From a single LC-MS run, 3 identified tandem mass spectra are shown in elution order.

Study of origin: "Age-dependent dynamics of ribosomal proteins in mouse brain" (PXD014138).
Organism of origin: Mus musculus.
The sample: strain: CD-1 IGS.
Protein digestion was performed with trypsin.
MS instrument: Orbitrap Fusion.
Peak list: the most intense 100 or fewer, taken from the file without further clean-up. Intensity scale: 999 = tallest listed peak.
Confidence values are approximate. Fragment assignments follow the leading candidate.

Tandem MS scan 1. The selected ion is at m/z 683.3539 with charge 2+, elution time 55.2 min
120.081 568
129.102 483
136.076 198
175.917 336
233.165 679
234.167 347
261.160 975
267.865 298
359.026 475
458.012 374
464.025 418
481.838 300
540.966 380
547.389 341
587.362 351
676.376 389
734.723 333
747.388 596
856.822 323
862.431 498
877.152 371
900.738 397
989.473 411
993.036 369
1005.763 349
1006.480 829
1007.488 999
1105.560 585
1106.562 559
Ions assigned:
m/z 676.376: y6
m/z 747.388: y7 +A
m/z 862.431: y8 +N[Deamidated]
m/z 1006.480: y10 +GS
m/z 1105.560: y11 +V
m/z 261.160: b2 +IF
m/z 989.473: y10-NH3
m/z 233.165: a2
m/z 120.081: imm. F
m/z 1007.488: y10 iso1
m/z 1106.562: y11 iso1
Rank 1: IFVGSN[Deamidated]ATGTELR
Estimated probability: 90%
Monoisotopic mass: 1364.6936 Da
Mass error: -0.3 ppm
Explained intensity: 52%
From protein: Synaptotagmin-2 (Syt2, P46097)
Protein's organism: Mus musculus
Order not shown by the fragments: I1-F2, G4-S5, T8-R13

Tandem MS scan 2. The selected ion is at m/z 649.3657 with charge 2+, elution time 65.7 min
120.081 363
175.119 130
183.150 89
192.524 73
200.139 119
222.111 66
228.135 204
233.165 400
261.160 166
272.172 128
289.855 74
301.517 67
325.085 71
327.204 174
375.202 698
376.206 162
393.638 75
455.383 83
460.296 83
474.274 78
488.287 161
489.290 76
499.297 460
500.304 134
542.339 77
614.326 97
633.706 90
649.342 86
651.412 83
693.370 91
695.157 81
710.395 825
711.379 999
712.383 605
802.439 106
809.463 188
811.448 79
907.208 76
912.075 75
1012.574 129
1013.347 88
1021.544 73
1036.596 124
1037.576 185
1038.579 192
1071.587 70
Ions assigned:
m/z 175.119: y1 +R
m/z 272.172: y2 +P
m/z 499.297: y4 +NI
m/z 614.326: y5 +N[Deamidated]
m/z 711.379: y6 +P
m/z 1037.576: y9 +NLV
m/z 261.160: b2 +FI
m/z 375.202: b3 +N
m/z 488.287: b4 +L
m/z 233.165: a2
m/z 200.139: internal IN-CO
m/z 228.135: internal IN
m/z 327.204: internal NLV
m/z 120.081: imm. F
m/z 376.206: b3 iso1
m/z 489.290: b4 iso1
m/z 500.304: y4 iso1
m/z 712.383: y6 iso1
m/z 1038.579: y9 iso1
Rank 1: FINLVPN[Deamidated]NIPR
Estimated probability: 95%
Monoisotopic mass: 1296.7190 Da
Mass error: -1.7 ppm
Explained intensity: 64%
From protein: Cytochrome P450 2C39 (Cyp2c39, P56656)
Protein's organism: Mus musculus
Order not shown by the fragments: F1-I2, N8-I9

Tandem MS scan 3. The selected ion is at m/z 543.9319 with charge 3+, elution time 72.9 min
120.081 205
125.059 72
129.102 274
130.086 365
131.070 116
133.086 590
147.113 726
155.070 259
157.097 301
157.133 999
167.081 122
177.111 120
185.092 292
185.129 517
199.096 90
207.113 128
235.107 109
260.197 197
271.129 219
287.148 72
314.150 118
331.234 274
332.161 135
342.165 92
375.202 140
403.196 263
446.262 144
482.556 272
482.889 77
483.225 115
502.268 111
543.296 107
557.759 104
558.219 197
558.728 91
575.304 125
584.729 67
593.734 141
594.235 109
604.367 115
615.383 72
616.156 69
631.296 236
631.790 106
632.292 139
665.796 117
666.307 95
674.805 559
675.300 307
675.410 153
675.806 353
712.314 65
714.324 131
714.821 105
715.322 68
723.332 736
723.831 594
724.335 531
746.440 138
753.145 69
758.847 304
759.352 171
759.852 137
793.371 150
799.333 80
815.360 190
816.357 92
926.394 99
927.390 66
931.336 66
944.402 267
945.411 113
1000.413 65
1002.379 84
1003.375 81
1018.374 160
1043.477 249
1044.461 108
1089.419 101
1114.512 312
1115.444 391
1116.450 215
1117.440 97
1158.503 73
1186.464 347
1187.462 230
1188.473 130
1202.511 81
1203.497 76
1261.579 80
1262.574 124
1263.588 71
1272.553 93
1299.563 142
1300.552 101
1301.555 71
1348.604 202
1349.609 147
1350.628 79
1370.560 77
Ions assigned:
m/z 147.113: y1 +K
m/z 260.197: y2 +L
m/z 331.234: y3 +A
m/z 446.262: y4 +D
m/z 575.304: y5 +E
m/z 793.371: y7 +SM
m/z 944.402: y8 +E[Cation:Na]
m/z 1043.477: y9 +V
m/z 1114.512: y10 +A
m/z 557.759: y10^2+
m/z 1261.579: y11 +F
m/z 631.296: y11^2+
m/z 1348.604: y12 +S
m/z 674.805: y12^2+
m/z 723.332: y13^2+ +P
m/z 482.556: y13^3+
m/z 758.847: y14^2+ +A
m/z 185.129: b2 +IA
m/z 1299.563: b12
m/z 129.102: y1-H2O
m/z 130.086: y1-NH3
m/z 926.394: y8-H2O
m/z 665.796: y12-H2O^2+
m/z 666.307: y12-NH3^2+
m/z 714.324: y13-H2O^2+
m/z 157.133: a2
m/z 157.097: internal PS-CO
m/z 167.081: internal PS-H2O
m/z 185.092: internal PS
m/z 207.113: internal SF-CO
m/z 235.107: internal SF
m/z 314.150: internal PSF-H2O
m/z 332.161: internal PSF
m/z 403.196: internal APSF
m/z 502.268: internal PSFAV
m/z 120.081: imm. F
m/z 482.889: y13^3+ iso1
m/z 483.225: y13^3+ iso2
m/z 714.821: y13-H2O^2+ iso1
m/z 715.322: y13-H2O^2+ iso2
m/z 723.831: y13^2+ iso1
m/z 724.335: y13^2+ iso2
m/z 759.352: y14^2+ iso1
m/z 759.852: y14^2+ iso2
m/z 927.390: y8-H2O iso1
m/z 945.411: y8 iso1
m/z 1349.609: y12 iso1
Rank 1: IAPSFAVESMEDALK plus a sodium ion in place of a proton (+21.982 Da), site not determined
Estimated probability: 90%
From protein: Carbamoyl-phosphate synthase [ammonia], mitochondrial (Cps1, Q8C196)
Protein's organism: Mus musculus